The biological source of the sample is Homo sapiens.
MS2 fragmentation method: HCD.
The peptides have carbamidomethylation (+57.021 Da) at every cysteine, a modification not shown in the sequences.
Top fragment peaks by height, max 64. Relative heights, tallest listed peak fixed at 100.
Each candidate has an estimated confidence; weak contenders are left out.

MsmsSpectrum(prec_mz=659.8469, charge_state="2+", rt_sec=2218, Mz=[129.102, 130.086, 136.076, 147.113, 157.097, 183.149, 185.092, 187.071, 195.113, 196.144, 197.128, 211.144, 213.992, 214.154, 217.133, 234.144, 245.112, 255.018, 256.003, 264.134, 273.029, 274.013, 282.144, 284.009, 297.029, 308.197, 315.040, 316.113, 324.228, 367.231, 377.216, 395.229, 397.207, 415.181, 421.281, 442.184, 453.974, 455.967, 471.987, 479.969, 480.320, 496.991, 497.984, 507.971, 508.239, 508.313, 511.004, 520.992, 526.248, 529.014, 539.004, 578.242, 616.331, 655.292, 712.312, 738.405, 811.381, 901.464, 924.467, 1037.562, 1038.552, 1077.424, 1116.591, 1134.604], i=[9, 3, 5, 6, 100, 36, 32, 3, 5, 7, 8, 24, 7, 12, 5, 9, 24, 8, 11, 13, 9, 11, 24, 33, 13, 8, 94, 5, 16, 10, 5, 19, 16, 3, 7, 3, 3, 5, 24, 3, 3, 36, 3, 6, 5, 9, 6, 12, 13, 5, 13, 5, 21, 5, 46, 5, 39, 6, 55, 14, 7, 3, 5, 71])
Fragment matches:
ion	m/z
y1	147.11
y2	234.14
y3	397.21
y4	526.25
y5	655.29
y6	712.31
y7	811.38
y8	924.47
y10	1134.60
y11++	616.33
b2	185.09
b3	282.14
b4	395.23
b5	508.31
y1-H2O	129.10
y1-NH3	130.09
y4-H2O	508.24
y10-H2O	1116.59
b3-H2O	264.13
b4-H2O	377.22
a2	157.10
a4	367.23
a5	480.32
PI-CO internal	183.15
GE internal	187.07
PP internal	195.11
PI internal	211.14
PPI internal	308.20
GEE internal	316.11
PII internal	324.23
VGEE internal	415.18
PPII internal	421.28
Imm-Y	136.08
Peptide call: SPPIIVGEEYSK, probability 0.99
Monoisotopic mass: 1317.6816 Da
Intensity explained: 61%
Taxon: Homo sapiens
Neutral mass: 1317.679 Da
Order not shown by the fragments: none